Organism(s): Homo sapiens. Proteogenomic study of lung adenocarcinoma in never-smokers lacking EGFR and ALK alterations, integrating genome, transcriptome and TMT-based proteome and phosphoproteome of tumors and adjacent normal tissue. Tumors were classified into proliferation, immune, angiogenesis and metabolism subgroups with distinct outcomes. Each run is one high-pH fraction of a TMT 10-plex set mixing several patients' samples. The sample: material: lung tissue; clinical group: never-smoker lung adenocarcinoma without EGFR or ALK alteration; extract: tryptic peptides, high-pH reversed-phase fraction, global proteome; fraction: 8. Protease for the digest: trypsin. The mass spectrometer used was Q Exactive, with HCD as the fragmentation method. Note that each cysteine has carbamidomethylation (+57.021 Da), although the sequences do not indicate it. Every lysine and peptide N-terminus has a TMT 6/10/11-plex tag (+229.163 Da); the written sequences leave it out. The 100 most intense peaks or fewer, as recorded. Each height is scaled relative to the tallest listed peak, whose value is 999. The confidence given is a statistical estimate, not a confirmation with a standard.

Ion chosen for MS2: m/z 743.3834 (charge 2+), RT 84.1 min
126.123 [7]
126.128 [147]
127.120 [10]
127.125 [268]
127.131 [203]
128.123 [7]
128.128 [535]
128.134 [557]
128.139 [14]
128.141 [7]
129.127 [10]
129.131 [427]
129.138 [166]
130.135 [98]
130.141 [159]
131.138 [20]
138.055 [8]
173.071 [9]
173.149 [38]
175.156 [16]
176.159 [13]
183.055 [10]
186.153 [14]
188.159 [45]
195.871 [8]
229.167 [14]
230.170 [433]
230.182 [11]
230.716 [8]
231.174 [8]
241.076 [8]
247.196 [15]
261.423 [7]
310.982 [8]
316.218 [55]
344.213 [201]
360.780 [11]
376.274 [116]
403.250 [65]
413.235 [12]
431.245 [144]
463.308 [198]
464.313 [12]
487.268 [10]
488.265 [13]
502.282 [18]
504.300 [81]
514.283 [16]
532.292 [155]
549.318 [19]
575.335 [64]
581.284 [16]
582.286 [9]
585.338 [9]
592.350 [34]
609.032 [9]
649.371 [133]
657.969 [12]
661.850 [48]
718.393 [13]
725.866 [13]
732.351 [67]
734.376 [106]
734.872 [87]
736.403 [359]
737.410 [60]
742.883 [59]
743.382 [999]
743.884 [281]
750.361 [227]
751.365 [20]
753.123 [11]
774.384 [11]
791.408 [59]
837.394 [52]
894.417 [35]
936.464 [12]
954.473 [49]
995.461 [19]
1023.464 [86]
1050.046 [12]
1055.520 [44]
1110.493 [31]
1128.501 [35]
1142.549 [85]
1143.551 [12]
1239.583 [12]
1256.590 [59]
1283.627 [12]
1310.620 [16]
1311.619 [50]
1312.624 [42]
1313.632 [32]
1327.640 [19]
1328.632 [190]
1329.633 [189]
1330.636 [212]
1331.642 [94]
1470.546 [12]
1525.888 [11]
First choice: NSATM(+15.99)GESSK, likely; or NSATGM(+15.99)SESK, long shot
Precursor neutral mass: 1484.752 Da
Identified fragments (top candidate):
m/z 126.123: tag reporter
m/z 126.128: tag reporter
m/z 127.120: tag reporter
m/z 127.125: tag reporter
m/z 127.131: tag reporter
m/z 128.123: tag reporter
m/z 128.128: tag reporter
m/z 128.134: tag reporter
m/z 128.139: tag reporter
m/z 128.141: tag reporter
m/z 129.127: tag reporter
m/z 129.131: tag reporter
m/z 129.138: tag reporter
m/z 130.135: tag reporter
m/z 130.141: tag reporter
m/z 131.138: tag reporter
m/z 230.170: tag ion
m/z 231.174: tag ion isotope
m/z 316.218: a1+
m/z 344.213: b1+
m/z 376.274: y1+
m/z 403.250: a2+
m/z 413.235: b2-H2O+
m/z 431.245: b2+
m/z 463.308: y2+
m/z 464.313: y2+ isotope
m/z 502.282: b3+
m/z 718.393: y5-H2O+
m/z 732.351: b5-H2O+
m/z 734.376: prec-H2O++
m/z 734.872: prec-H2O++ isotope
m/z 736.403: y5+
m/z 737.410: y5+ isotope
m/z 743.382: prec++
m/z 743.884: prec++ isotope
m/z 750.361: b5+
m/z 751.365: b5+ isotope
m/z 995.461: a8+
m/z 1023.464: b8+
m/z 1055.520: y8+
m/z 1110.493: b9+
m/z 1142.549: y9+
m/z 1143.551: y9+ isotope